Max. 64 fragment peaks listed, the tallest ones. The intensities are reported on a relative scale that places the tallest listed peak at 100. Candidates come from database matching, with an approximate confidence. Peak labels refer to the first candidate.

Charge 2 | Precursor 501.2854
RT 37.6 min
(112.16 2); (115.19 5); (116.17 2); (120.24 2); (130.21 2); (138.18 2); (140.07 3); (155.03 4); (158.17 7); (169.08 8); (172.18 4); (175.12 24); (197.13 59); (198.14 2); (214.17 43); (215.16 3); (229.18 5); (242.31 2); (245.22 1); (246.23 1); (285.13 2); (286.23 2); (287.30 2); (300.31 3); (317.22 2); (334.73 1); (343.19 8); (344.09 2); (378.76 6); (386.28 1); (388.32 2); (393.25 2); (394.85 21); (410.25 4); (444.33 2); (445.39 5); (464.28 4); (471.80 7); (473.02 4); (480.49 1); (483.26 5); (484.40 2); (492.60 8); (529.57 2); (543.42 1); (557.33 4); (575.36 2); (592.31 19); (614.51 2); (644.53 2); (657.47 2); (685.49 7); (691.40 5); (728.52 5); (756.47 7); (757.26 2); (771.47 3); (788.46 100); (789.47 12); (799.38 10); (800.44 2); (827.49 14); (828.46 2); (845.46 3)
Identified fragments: 158.17 is y1-NH3, 175.12 is y1, 197.13 is b2-NH3, 214.17 is b2, 229.18 is y2-NH3, 246.23 is y2, 317.22 is y3, 343.19 is b6 2+, 394.85 is y7 2+, 410.25 is b4, 445.39 is y4, 492.60 is p-H2O 2+, 557.33 is b5, 575.36 is y5-NH3, 592.31 is y5, 685.49 is b6, 691.40 is y6, 756.47 is b7, 771.47 is y7-NH3, 788.46 is y7, 789.47 is y7 M+1, 799.38 is a8, 827.49 is b8, 828.46 is b8 M+1
Best hit: GRPVFQAAR
Assignment confidence: near certain
Modifications: none | Monoisotopic mass: 1000.5566 Da | Error: -0.4 ppm | Intensity explained: 77% | Cleavages seen: 7 of 8 | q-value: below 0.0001 | Precursor neutral mass: 1000.556 Da | Residues the ladder does not order: G1-R2

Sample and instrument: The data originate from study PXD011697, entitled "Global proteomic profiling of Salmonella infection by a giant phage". Sample origin: Salmonella phage SPN3US. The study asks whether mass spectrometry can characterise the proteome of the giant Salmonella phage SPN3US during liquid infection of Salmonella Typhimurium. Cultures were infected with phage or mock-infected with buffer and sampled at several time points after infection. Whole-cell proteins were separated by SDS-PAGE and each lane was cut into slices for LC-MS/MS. Sample details: material: cells; medium: M9CA medium with glucose. Protease used: trypsin. Data were collected on Orbitrap Fusion Lumos. MS2 resolution: low (0.5 m/z tolerance).